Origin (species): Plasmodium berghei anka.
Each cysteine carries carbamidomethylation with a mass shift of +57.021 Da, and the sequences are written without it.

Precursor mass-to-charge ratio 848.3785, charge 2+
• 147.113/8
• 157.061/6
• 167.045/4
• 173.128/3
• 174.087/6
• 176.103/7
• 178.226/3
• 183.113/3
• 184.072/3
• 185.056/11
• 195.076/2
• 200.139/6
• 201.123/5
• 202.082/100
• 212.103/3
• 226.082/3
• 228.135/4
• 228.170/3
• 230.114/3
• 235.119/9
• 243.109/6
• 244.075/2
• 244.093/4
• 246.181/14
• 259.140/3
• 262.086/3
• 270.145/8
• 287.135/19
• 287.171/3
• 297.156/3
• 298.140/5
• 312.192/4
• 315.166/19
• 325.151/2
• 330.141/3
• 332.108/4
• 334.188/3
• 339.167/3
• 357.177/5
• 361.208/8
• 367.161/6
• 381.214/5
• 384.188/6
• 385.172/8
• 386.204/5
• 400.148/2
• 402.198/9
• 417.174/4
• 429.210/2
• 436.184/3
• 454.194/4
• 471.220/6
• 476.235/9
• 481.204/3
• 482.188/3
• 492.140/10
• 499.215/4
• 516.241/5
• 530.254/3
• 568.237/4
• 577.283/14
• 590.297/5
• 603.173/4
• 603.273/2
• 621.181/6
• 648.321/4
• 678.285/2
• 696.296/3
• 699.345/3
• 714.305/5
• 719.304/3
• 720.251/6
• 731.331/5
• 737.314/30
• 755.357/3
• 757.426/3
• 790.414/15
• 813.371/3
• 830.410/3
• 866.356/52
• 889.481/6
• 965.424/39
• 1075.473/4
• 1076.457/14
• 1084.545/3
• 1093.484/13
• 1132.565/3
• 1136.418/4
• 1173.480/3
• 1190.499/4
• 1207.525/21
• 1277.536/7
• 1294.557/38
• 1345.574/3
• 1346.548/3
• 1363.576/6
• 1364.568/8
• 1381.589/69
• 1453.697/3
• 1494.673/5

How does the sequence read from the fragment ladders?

Neutral mass 1694.742 Da (precursor m/z 848.3785, 2+).

Take water plus a proton (19.018) as the start and read the y series from the C-terminus:
y1 147.113: +128.095 = K
y2 246.181: +99.068 = V
y3 361.208: +115.027 = D
y4 476.235: +115.027 = D
y5 577.283: +101.048 = T
y6 737.314: +160.031 = C(+57.02)
y7 866.356: +129.042 = E
y8 965.424: +99.068 = V
y9 1093.484: +128.060 = Q
y10 1207.525: +114.041 = N
y11 1294.557: +87.032 = S
y12 1381.589: +87.032 = S
y13 1494.673: +113.084 = L/I
MH+ exceeds the last y ion by 201.08, corresponding to a mass that would fit N + S

From the N-terminus, the b series, with one proton (1.007) as its origin:
b2 202.082: +201.075 = a mass that would fit N + S
b3 315.166: +113.084 = L/I
b4 402.198: +87.032 = S
b6 603.273: +201.075 = a mass that would fit N + S
b7 731.331: +128.058 = Q

From these steps alone: [gap 201.075]LSSNQVECTDDVK. Mass does not tell L from I, so L stands for either.

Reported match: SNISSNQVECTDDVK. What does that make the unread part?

Gap 201.075 -> SN (201.075)
Whole peptide: calculated 1694.742 Da, measured 1694.742.

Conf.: confident
Ion assignments: {"y1": 147.113, "IS-CO internal": 173.128, "a2": 174.087, "IS-H2O internal": 183.113, "b2-H2O": 184.072, "b2-NH3": 185.056, "NI-CO internal": 200.139, "IS internal": 201.123, "b2": 202.082, "NI internal": 228.135, "y2-H2O": 228.170, "NQ internal": 243.109, "CT-H2O internal": 244.075, "y2": 246.181, "CT internal": 262.086, "a3": 287.171, "b3-H2O": 297.156, "b3-NH3": 298.140, "b3": 315.166, "SNQ internal": 330.141, "TDD internal": 332.108, "QVE-H2O internal": 339.167, "QVE internal": 357.177, "y3": 361.208, "b4-H2O": 384.188, "b4-NH3": 385.172, "b4": 402.198, "SSNQ internal": 417.174, "SNQV internal": 429.210, "b5-H2O": 471.220, "y4": 476.235, "CTDD internal": 492.140, "y5": 577.283, "b6": 603.273, "b7-NH3": 714.305, "y6-H2O": 719.304, "b7": 731.331, "y6": 737.314, "b8-NH3": 813.371, "y7": 866.356, "y8": 965.424, "y9-H2O": 1075.473, "y9-NH3": 1076.457, "y9": 1093.484, "y10-NH3": 1190.499, "y10": 1207.525, "y11-NH3": 1277.536, "y11": 1294.557, "y12-H2O": 1363.576, "y12-NH3": 1364.568, "y12": 1381.589, "y13": 1494.673}